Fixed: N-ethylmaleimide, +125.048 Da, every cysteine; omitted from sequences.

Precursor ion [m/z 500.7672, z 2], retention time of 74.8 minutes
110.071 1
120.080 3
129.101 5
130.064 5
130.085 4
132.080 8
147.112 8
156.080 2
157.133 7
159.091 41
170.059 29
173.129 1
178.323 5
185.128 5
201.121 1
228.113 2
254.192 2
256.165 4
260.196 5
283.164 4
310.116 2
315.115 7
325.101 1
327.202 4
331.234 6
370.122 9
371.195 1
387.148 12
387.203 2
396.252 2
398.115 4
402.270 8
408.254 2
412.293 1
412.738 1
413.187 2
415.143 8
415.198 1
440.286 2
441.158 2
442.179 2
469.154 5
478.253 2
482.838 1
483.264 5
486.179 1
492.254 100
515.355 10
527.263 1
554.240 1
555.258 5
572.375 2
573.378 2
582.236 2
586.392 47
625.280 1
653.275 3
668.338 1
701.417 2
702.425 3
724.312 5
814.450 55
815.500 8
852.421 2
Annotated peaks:
- y1-H2O, 129.10
- y1-NH3, 130.09
- y1, 147.11
- int(AL-CO), 157.13
- Imm-W, 159.09
- int(AL), 185.13
- int(ALA), 256.17
- y2, 260.20
- int(ALAA), 327.20
- y3, 331.23
- a2, 387.15
- y4, 402.27
- int(CAL), 413.19
- b2, 415.14
- b3, 486.18
- prec-NH3++, 492.25
- y5, 515.36
- y6, 586.39
- y7, 814.45
Best candidate: WCALAALK (almost certain, 99%)
Elemental formula: C47H73N11O11S; Theoretical neutral mass: 999.5212 Da; Share of listed intensity explained: 68%; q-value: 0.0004

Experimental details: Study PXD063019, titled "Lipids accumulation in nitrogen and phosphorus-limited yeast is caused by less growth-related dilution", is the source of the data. The study covers Yarrowia lipolytica and Rhodotorula toruloides. Sample details: strain: IFO0880; material: cells; method: label-free data-dependent acquisition, Orbitrap Fusion Lumos. Enzyme used for proteolysis: trypsin. Fragmented by HCD.